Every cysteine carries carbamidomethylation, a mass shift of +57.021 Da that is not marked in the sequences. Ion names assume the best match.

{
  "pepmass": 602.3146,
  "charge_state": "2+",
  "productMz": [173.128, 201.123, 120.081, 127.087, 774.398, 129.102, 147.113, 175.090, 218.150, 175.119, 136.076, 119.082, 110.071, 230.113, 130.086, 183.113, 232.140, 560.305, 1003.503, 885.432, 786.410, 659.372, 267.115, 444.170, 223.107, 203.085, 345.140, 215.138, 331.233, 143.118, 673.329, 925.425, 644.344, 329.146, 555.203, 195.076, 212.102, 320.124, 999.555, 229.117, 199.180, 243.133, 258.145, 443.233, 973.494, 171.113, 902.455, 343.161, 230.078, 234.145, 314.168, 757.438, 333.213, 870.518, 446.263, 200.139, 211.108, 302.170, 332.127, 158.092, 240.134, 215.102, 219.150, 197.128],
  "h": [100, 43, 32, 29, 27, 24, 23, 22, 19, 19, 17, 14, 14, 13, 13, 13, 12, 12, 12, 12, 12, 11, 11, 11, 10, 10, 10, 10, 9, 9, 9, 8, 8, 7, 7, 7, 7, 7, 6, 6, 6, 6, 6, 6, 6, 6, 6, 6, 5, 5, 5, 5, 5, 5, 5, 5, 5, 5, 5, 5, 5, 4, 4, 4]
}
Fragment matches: y1 147.113; y2 218.150; y3 331.233; y4 446.263; y5 560.305; y6 659.372; y7 774.398; y8 902.455; y9 1003.503; b2 201.123; b3 302.170; y1-H2O 129.102; y1-NH3 130.086; y2-H2O 200.139; y8-NH3 885.432; b2-H2O 183.113; a2 173.128; int. LT-H2O 197.128; int. TQ-H2O 212.102; int. DV 215.102; int. LT 215.138; int. DI 229.117; int. ND 230.078; int. TQ 230.113; int. DVN 329.146; int. QDV 343.161; int. TQD 345.140; int. DVND 444.170
Assignment: SLTQDVNDIAK (prob. 0.99)
Modifications: none | Formula: C50H86N14O20 | Monoisotopic mass: 1202.6143 Da | Mass error: +0.3 ppm | Share of listed intensity explained: 55% | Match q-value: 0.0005

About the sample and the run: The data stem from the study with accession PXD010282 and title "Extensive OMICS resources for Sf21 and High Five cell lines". The study's record names Spodoptera frugiperda and Trichoplusia ni. Experimental condition: strain: Sf21; material: cells; extract: tryptic peptides, high pH reversed-phase prefractionated; method: MaxQuant Andromeda peak list, HCD FTMS. The protease used was trypsin. Fragment m/z values are singly charged equivalents where a charge could be assigned, and as recorded otherwise.